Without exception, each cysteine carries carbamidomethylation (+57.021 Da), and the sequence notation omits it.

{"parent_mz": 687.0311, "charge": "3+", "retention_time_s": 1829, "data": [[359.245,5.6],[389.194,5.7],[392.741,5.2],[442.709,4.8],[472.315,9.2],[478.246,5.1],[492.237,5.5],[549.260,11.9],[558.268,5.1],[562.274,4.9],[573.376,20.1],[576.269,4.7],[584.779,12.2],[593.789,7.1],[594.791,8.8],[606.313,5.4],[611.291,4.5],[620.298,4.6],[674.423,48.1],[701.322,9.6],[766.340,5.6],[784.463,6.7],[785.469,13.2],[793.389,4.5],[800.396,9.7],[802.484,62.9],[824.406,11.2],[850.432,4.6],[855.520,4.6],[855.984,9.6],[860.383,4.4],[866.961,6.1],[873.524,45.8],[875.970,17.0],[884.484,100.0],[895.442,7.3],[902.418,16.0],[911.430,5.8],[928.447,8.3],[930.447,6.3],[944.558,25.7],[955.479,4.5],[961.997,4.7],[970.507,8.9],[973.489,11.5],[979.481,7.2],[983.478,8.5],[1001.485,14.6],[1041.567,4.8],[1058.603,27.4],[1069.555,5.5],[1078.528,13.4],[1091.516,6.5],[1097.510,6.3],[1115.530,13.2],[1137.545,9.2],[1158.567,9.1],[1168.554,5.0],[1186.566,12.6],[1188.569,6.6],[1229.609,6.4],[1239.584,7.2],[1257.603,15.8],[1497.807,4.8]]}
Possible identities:
* TW(+3.99)GGRPENVNAAQTTLLAR (good, 90%)
Intensity explained: 72% | Organism: Arabidopsis thaliana | Precursor neutral mass: 2058.071 Da
Peak assignments: 359.25 y3, 573.38 y5, 674.42 y6, 802.48 y7, 873.52 y8, 944.56 y9, 1058.60 y10, 1497.81 y14, 884.48 y17 2+, 562.27 b5, 902.42 b8, 1001.49 b9, 1115.53 b10, 558.27 b10 2+, 1186.57 b11, 593.79 b11 2+, 1257.60 b12, 392.74 y7-H2O 2+, 1041.57 y10-NH3, 875.97 y17-NH3 2+, 970.51 y18-H2O 2+, 442.71 b8-H2O 2+, 983.48 b9-H2O, 492.24 b9-H2O 2+, 1097.51 b10-H2O, 549.26 b10-H2O 2+, 1168.55 b11-H2O, 584.78 b11-H2O 2+, 1239.58 b12-H2O, 620.30 b12-H2O 2+, 973.49 a9, 1158.57 a11, 1229.61 a12

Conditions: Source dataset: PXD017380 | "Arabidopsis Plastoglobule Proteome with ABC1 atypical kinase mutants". The sample analysed here came from Arabidopsis thaliana. Recorded for this sample: strain: Col-0; time: 2.5 weeks growth; medium: soil, 16 hour photoperiod. Digestion enzyme: trypsin. Analysis was carried out on Q Exactive.